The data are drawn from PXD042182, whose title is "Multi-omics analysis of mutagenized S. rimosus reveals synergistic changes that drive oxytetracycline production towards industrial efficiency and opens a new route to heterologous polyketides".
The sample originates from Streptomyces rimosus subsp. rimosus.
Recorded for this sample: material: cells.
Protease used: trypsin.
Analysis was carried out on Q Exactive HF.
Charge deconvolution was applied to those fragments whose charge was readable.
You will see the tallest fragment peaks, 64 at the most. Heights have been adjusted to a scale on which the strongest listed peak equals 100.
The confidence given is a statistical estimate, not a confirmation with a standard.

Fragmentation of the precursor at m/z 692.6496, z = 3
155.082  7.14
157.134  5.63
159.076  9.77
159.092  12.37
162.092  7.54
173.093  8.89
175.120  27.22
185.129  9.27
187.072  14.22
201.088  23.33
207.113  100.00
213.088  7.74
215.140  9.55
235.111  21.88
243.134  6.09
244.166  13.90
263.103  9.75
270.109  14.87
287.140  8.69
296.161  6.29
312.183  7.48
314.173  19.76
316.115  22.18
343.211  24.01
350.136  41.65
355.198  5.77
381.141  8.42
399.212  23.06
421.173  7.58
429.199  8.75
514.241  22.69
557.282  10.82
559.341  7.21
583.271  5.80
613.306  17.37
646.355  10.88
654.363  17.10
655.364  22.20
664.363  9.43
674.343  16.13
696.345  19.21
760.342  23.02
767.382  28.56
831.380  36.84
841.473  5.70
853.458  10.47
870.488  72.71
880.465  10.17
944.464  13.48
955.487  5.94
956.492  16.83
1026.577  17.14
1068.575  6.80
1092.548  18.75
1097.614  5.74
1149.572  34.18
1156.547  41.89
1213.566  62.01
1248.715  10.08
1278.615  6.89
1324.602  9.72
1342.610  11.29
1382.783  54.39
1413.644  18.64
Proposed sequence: SFDAELAEGPDLAM(+15.99)VDSHR
Conf.: confident, 99%
Molecular formula: C87H134N24O33S; Calculated monoisotopic mass: 2074.9266 Da; Error: +0.2 ppm; Protein match: Isocitrate dehydrogenase [NADP] (icd2, A0ABY3ZAJ5); Location: 316-334; Protein's organism: Streptomyces rimosus; Order not fixed by the main ion series: S1-F2, E5-L6, P10-D11
Annotated peaks:
- y1 +R, 175.120
- y2 +H, 312.183
- y3 +S, 399.212
- y4 +D, 514.241
- y5 +V, 613.306
- y6 +M(+15.99), 760.342
- y7 +A, 831.380
- y8 +L, 944.464
- y10 +PD, 1156.547
- y11 +G, 1213.566
- y12 +E, 1342.610
- y13 +A, 1413.644
- b2 +SF, 235.111
- b3 +D, 350.136
- b4 +A, 421.173
- y6-CH4SO, 696.345
- y7-CH4SO, 767.382
- y8-CH4SO, 880.465
- y10-CH4SO, 1092.548
- y11-CH4SO, 1149.572
- y12-CH4SO, 1278.615
- y12-H2O, 1324.602
- a2, 207.113
- int. GP, 155.082
- int. LA-CO, 157.134
- int. DA-CO, 159.076
- int. AE-CO, 173.093
- int. LA, 185.129
- int. DA, 187.072
- int. AE, 201.088
- int. PD, 213.088
- int. EL-CO, 215.140
- int. EL, 243.134
- int. FD, 263.103
- int. GPD, 270.109
- int. AEL-H2O, 296.161
- int. AEL, 314.173
- int. DAE, 316.115
- int. DAEL, 429.199